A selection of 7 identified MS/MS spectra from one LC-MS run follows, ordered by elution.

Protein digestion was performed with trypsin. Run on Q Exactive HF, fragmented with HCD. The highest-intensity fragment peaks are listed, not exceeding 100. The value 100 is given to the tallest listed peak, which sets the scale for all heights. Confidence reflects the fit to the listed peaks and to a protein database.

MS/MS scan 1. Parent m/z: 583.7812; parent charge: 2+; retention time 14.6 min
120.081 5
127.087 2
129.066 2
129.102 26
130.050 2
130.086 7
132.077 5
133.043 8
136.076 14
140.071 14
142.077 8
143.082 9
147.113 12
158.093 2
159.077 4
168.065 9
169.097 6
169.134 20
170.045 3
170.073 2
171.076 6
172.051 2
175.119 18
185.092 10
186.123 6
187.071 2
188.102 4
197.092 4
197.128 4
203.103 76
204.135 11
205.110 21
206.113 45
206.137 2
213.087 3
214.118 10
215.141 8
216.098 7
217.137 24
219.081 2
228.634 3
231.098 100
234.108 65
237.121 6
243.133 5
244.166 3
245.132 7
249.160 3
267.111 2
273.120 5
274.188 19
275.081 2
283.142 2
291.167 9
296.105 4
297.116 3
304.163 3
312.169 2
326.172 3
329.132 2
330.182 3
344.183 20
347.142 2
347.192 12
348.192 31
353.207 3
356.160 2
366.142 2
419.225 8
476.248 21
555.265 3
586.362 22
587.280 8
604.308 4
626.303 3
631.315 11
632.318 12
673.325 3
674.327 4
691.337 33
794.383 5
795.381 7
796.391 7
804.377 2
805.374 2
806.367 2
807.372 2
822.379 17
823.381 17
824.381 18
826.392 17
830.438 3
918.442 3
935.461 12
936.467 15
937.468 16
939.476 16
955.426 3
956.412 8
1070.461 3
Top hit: TELMSQGAGSGK picked at isotope +1 (99%)
Elemental formula: C46H80N14O19S; Explained intensity: 48%
Fragment assignments: 129.10 -> y1-H2O+ | 130.09 -> y1-NH3+ | 147.11 -> y1+ | 186.12 -> y2-H2O+ | 203.10 -> a2+ | 204.14 -> y2+ | 213.09 -> b2-H2O+ | 216.10 -> internal AGS | 231.10 -> b2+ | 273.12 -> internal SQG | 291.17 -> y3+ | 326.17 -> b3-H2O+ | 330.18 -> y4-H2O+ | 344.18 -> b3+ | 347.14 -> internal MSQ | 348.19 -> y4+ | 419.23 -> y5+ | 476.25 -> y6+ | 587.28 -> y7-NH3+ | 604.31 -> y7+ | 673.33 -> y8-H2O+ | 674.33 -> y8-H2O+ 13C | 691.34 -> y8+ | 804.38 -> y9-H2O+ | 805.37 -> y9-H2O+ 13C | 822.38 -> y9+ | 823.38 -> y9+ 13C | 824.38 -> y9+ 13C2 | 918.44 -> y10-NH3+ | 935.46 -> y10+ | 936.47 -> y10+ 13C | 937.47 -> y10+ 13C2

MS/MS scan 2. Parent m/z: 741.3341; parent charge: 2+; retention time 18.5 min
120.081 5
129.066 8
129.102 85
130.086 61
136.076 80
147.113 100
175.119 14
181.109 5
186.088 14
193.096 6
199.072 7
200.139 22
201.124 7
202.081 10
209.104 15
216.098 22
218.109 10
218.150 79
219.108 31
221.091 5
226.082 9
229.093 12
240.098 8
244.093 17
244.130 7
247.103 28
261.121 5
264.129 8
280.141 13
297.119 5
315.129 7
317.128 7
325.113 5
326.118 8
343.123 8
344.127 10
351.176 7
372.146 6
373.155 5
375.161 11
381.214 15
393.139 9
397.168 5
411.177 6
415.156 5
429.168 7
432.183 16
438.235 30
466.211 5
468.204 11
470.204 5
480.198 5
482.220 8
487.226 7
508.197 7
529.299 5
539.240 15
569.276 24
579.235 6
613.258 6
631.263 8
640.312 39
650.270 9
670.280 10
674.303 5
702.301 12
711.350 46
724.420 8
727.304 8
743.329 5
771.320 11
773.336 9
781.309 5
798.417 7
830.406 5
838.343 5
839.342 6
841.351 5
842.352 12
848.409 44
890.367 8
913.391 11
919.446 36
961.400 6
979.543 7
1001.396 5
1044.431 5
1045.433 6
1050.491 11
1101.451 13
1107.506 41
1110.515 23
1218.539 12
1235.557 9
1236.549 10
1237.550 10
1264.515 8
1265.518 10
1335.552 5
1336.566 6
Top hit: NEQGMAHAAMGYAK picked at isotope +3 (99%)
Elemental formula: C61H95N19O20S2; Explained intensity: 60%
Fragment assignments: 129.10 -> y1-H2O+ | 130.09 -> y1-NH3+ | 136.08 -> immonium Y | 147.11 -> y1+ | 181.11 -> internal AH-CO | 186.09 -> internal QG | 193.10 -> internal GY-CO | 200.14 -> y2-H2O+ | 201.12 -> y2-NH3+ | 209.10 -> internal AH | 216.10 -> a2+ | 218.15 -> y2+ | 221.09 -> internal GY | 226.08 -> b2-H2O+ | 244.09 -> b2+ | 280.14 -> internal AHA | 297.12 -> internal EQG-H2O | 315.13 -> internal EQG | 317.13 -> internal QGM | 351.18 -> internal AHAA | 381.21 -> y3+ | 397.17 -> internal GMAH | 438.24 -> y4+ | 569.28 -> y5+ | 640.31 -> y6+ | 711.35 -> y7+ | 839.34 -> b8+ | 848.41 -> y8+ | 919.45 -> y9+ | 1050.49 -> y10+ | 1107.51 -> y11+ | 1218.54 -> y12-NH3+ | 1235.56 -> y12+

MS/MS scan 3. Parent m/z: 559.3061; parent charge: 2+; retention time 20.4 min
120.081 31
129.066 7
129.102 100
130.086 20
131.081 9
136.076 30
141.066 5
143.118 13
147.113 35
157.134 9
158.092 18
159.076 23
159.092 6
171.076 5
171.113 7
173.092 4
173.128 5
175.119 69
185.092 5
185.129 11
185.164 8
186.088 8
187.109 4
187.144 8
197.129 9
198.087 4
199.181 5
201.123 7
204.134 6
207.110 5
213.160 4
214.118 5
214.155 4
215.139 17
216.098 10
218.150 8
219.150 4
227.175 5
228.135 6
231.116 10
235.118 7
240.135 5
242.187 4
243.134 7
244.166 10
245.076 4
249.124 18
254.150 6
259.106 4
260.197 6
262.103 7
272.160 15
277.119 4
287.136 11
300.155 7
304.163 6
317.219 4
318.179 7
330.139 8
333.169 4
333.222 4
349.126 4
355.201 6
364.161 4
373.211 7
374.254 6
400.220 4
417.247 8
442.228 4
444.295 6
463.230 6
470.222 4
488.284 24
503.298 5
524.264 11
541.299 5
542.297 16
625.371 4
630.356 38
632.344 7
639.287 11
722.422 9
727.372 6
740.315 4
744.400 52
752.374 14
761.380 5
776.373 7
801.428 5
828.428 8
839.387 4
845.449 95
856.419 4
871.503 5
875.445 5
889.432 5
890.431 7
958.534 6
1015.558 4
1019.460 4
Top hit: TGITNAAALER picked at isotope +1 (99%)
Elemental formula: C46H81N15O17; Explained intensity: 49%
Fragment assignments: 131.08 -> a2+ | 141.07 -> b2-H2O+ | 143.12 -> internal GI-CO | 157.13 -> internal AL-CO | 158.09 -> y1-NH3+ | 159.08 -> b2+ | 171.11 -> internal GI | 175.12 -> y1+ | 185.13 -> internal AL | 186.09 -> internal NA | 187.14 -> internal IT-CO | 197.13 -> internal IT-H2O | 198.09 -> internal TN-H2O | 214.12 -> internal AAA | 215.14 -> internal IT | 216.10 -> internal TN | 243.13 -> internal LE | 244.17 -> a3+ | 254.15 -> b3-H2O+ | 272.16 -> b3+ | 287.14 -> y2-NH3+ | 304.16 -> y2+ | 355.20 -> b4-H2O+ | 373.21 -> b4+ | 400.22 -> y3-NH3+ | 417.25 -> y3+ | 470.22 -> b5-NH3+ | 488.28 -> y4+ | 542.30 -> y5-NH3+ | 630.36 -> y6+ | 727.37 -> y7-NH3+ | 744.40 -> y7+ | 828.43 -> y8-NH3+ | 845.45 -> y8+ | 958.53 -> y9+ | 1015.56 -> y10+

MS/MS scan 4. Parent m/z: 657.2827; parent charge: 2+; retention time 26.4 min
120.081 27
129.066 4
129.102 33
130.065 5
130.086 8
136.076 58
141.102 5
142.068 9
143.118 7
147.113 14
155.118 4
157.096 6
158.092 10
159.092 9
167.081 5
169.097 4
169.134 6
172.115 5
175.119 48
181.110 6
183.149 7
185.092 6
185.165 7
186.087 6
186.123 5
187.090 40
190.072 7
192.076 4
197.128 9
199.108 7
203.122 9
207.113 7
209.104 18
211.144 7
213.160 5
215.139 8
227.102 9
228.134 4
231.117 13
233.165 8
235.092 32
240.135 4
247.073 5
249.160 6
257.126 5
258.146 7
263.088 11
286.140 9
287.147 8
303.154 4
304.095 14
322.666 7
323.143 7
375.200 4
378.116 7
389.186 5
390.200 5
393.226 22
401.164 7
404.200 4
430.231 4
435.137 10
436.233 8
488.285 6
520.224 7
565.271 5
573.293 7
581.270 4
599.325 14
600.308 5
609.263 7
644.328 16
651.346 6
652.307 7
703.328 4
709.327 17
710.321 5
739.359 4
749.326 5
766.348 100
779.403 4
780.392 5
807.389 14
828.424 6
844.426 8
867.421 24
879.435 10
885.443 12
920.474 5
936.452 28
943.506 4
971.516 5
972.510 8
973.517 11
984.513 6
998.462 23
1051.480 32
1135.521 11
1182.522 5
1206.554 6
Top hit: MMN(+0.98)GIGGSGDFAR (99%)
Elemental formula: C53H84N16O19S2; Explained intensity: 37%
Fragment assignments: 120.08 -> immonium F | 158.09 -> y1-NH3+ | 175.12 -> y1+ | 228.13 -> internal GIG | 235.09 -> a2+ | 263.09 -> b2+ | 286.14 -> internal N(+0.98)GI | 304.10 -> internal MN(+0.98)G | 378.12 -> b3+ | 393.23 -> y3+ | 435.14 -> b4+ | 565.27 -> y5+ | 652.31 -> y6+ | 709.33 -> y7+ | 749.33 -> y8-NH3+ | 766.35 -> y8+ | 879.44 -> y9+ | 936.45 -> y10+ | 1051.48 -> y11+ | 1182.52 -> y12+

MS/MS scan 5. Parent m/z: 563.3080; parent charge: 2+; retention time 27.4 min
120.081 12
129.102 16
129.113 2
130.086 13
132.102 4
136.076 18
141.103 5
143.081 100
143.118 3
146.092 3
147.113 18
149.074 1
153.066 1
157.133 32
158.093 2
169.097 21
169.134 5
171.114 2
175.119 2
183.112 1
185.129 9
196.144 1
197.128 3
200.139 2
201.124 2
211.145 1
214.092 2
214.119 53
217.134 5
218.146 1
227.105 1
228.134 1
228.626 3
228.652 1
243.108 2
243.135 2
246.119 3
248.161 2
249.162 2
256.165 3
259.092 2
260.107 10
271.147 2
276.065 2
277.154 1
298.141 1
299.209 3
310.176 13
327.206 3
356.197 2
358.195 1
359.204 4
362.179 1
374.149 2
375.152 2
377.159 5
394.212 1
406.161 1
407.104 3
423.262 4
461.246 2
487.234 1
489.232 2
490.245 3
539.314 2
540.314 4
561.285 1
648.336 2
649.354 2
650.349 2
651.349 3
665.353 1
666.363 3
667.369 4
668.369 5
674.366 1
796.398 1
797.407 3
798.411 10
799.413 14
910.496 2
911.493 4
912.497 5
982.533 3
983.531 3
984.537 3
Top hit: AAALMQNLYK picked at isotope +3 (99%)
Elemental formula: C50H83N13O14S; Explained intensity: 68%
Fragment assignments: 129.10 -> y1-H2O+ | 130.09 -> y1-NH3+ | 136.08 -> immonium Y | 143.08 -> b2+ | 147.11 -> y1+ | 157.13 -> internal AL-CO | 185.13 -> internal AL | 200.14 -> internal NL-CO | 214.12 -> b3+ | 228.13 -> internal NL | 243.11 -> internal QN | 249.16 -> internal LY-CO | 256.17 -> internal AAL | 260.11 -> internal MQ | 277.15 -> internal LY | 299.21 -> a4+ | 310.18 -> y2+ | 327.21 -> b4+ | 374.15 -> internal MQN | 423.26 -> y3+ | 487.23 -> internal LMQN | 648.34 -> y5-NH3+ | 665.35 -> y5+ | 666.36 -> y5+ 13C | 667.37 -> y5+ 13C2 | 668.37 -> y5+ 13C3 | 796.40 -> y6+ | 797.41 -> y6+ 13C | 798.41 -> y6+ 13C2 | 799.41 -> y6+ 13C3

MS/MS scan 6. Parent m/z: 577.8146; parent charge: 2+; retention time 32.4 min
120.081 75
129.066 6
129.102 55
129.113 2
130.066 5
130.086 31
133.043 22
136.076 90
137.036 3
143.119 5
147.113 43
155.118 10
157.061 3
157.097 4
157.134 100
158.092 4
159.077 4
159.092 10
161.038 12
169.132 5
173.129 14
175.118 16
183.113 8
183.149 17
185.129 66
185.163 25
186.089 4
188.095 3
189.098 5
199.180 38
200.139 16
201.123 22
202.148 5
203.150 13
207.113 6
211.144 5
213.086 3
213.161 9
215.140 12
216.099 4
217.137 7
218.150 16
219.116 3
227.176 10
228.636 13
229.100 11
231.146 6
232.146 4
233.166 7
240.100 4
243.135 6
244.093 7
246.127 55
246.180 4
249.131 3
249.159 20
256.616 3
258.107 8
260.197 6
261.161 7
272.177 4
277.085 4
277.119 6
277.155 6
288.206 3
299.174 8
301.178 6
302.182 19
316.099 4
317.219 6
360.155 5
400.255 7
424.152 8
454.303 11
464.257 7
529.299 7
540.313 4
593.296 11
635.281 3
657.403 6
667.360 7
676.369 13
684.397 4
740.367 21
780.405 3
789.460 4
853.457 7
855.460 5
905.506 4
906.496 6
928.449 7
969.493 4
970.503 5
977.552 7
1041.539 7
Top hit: IANLFEM(+15.99)VAK picked at isotope +3 (99%)
Elemental formula: C52H86N12O15S; Explained intensity: 43%
Fragment assignments: 120.08 -> immonium F | 129.10 -> y1-H2O+ | 130.09 -> y1-NH3+ | 147.11 -> y1+ | 157.13 -> a2+ | 185.13 -> b2+ | 200.14 -> y2-H2O+ | 201.12 -> y2-NH3+ | 218.15 -> y2+ | 299.17 -> b3+ | 317.22 -> y3+ | 400.26 -> y4-CH4SO+ | 424.15 -> internal FEM(+15.99) | 464.26 -> y4+ | 529.30 -> y5-CH4SO+ | 593.30 -> y5+ | 676.37 -> y6-CH4SO+ | 740.37 -> y6+ | 853.46 -> y7+

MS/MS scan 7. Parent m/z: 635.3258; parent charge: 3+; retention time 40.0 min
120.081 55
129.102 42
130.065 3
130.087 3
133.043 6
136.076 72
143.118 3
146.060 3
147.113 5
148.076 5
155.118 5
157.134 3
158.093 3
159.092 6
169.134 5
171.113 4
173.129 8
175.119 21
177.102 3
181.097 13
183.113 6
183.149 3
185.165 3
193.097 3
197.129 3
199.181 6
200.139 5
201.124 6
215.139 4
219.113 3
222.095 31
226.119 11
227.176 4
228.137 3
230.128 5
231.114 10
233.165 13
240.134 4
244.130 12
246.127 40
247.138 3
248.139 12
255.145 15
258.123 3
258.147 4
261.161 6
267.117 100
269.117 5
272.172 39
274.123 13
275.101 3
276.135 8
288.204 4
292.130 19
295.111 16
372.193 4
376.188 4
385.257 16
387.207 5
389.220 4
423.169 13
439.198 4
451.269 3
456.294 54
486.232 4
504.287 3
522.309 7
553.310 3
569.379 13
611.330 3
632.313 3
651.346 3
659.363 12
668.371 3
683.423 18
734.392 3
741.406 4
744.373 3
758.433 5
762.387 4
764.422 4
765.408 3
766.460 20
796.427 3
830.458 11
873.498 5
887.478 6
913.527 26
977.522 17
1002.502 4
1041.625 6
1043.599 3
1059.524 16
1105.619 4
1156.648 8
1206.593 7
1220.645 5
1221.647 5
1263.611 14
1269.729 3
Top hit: MYQFLDKFM(+15.99)NIALPR picked at isotope +1 (99%)
Elemental formula: C88H135N21O22S2; Explained intensity: 59%
Fragment assignments: 120.08 -> immonium F | 136.08 -> immonium Y | 158.09 -> y1-NH3+ | 175.12 -> y1+ | 233.17 -> internal FL-CO | 244.13 -> internal DK | 248.14 -> internal QF-CO | 255.15 -> y2-NH3+ | 261.16 -> internal FL | 267.12 -> a2+ | 272.17 -> y2+ | 276.14 -> internal QF | 292.13 -> internal YQ | 295.11 -> b2+ | 376.19 -> internal FLD | 385.26 -> y3+ | 389.22 -> internal QFL | 423.17 -> b3+ | 439.20 -> internal YQF | 456.29 -> y4+ | 553.31 -> y9++ | 569.38 -> y5+ | 683.42 -> y6+ | 766.46 -> y7-CH4SO+ | 796.43 -> y13-NH3++ | 830.46 -> y7+ | 913.53 -> y8-CH4SO+ | 977.52 -> y8+ | 1041.63 -> y9-CH4SO+ | 1105.62 -> y9+ | 1156.65 -> y10-CH4SO+ | 1220.65 -> y10+ | 1221.65 -> y10+ 13C | 1269.73 -> y11-CH4SO+